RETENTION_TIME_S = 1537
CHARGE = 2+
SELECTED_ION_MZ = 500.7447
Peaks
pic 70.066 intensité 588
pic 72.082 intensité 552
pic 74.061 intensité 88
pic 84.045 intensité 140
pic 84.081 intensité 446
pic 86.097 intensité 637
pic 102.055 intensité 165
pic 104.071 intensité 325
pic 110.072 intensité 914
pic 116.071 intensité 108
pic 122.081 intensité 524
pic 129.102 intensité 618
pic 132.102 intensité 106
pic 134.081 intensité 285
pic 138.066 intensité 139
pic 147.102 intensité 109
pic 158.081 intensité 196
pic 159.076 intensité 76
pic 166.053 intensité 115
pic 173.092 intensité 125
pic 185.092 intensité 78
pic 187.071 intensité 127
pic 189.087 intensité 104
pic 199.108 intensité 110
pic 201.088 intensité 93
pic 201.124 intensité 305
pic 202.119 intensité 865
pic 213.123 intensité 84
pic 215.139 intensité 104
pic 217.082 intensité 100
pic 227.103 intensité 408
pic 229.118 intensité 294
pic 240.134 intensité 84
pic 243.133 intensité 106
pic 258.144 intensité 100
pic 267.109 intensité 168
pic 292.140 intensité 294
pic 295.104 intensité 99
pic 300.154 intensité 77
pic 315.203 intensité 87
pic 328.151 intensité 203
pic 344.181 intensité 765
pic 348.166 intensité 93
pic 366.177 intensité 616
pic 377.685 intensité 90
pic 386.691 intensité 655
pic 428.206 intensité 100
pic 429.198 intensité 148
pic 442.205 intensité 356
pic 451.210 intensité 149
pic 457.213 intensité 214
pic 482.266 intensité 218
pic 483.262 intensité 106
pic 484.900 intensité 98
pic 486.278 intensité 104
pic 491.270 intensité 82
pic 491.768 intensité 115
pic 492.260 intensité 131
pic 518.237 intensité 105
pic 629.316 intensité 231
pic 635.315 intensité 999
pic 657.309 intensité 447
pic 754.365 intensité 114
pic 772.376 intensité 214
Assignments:
344.181  y3 +PEV
635.315  y6 +PGH
772.376  y7 +H
386.691  y7²⁺
451.210  y8²⁺ +E
229.118  b2 +VE
366.177  b3 +H
657.309  b6 +PGH
754.365  b7 +P
377.685  b7²⁺
442.205  b8²⁺ +E
348.166  b3-H2O
201.124  a2
629.316  a6
199.108  int. PE-CO
227.103  int. PE
267.109  int. EH
292.140  int. HPG
429.198  int. HPGH
518.237  int. PGHPE
70.066  immonium P
72.082  immonium V
84.045  immonium E-H2O
102.055  immonium E
110.072  immonium H
Proposed sequence: VEHPGHPEV
How sure: confident, 99%
Other candidates: none in contention
Theoretical neutral mass: 999.4774 Da; Share of listed intensity explained: 55%; Backbone bonds with an ion: 6 of 8; From protein: Protein SON (SON, P18583); Position in protein: 522-530; Measured neutral mass: 999.475 Da; Stretches of unproven order: P4-H6

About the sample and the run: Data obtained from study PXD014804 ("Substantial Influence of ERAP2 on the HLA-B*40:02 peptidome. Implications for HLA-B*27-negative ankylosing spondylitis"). Sample source (organism): Homo sapiens. Conditions of this sample: strain: HMy2.C1R transfected with HLA-B*40:02; material: B lymphoblastoid cells; extract: HLA class I-bound peptides (W6/32 immunoaffinity, acid elution). The peptides were not produced by a protease digestion step. Fragmentation by HCD; spectra measured on Q Exactive.